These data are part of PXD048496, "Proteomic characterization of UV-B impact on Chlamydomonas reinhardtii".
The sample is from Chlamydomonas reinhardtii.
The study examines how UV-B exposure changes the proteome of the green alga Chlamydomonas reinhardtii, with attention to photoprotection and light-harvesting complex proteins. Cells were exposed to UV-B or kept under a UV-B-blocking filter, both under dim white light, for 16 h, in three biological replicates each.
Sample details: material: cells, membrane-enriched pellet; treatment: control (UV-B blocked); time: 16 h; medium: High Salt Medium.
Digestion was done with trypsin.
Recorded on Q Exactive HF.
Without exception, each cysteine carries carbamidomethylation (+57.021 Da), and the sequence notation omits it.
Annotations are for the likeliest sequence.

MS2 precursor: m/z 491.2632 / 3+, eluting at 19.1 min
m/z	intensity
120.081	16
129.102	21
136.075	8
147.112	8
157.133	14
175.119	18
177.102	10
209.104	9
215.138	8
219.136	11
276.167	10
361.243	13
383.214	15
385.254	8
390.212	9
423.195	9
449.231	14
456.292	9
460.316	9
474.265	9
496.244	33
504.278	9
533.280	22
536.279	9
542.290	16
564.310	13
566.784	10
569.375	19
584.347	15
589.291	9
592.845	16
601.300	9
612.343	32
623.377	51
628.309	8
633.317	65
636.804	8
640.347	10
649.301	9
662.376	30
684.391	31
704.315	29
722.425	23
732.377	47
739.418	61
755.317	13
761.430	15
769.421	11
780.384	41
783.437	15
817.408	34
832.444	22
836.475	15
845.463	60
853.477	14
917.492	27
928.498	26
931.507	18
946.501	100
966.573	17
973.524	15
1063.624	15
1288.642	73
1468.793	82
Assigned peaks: 120.08 (imm F) | 136.08 (imm Y) | 175.12 (y1) | 177.10 (a2) | 496.24 (y4) | 533.28 (y9-H2O^2+) | 542.29 (y9^2+) | 633.32 (y5) | 732.38 (y6) | 845.46 (y7) | 928.50 (y8-H2O) | 946.50 (y8)
Candidates, best first:
1) GFIAHTLVHTYGR [confident]
PTMs: none | Formula: C68H102N20O17 | Precursor mass error: -3.7 ppm | Bond coverage: 7 of 12 | Protein match: Eukaryotic translation initiation factor 3 subunit K (CHLRE_12g515650v5, A8JHW7) | Species: Chlamydomonas reinhardtii | Order not fixed by the main ion series: G1-A4, T10-G12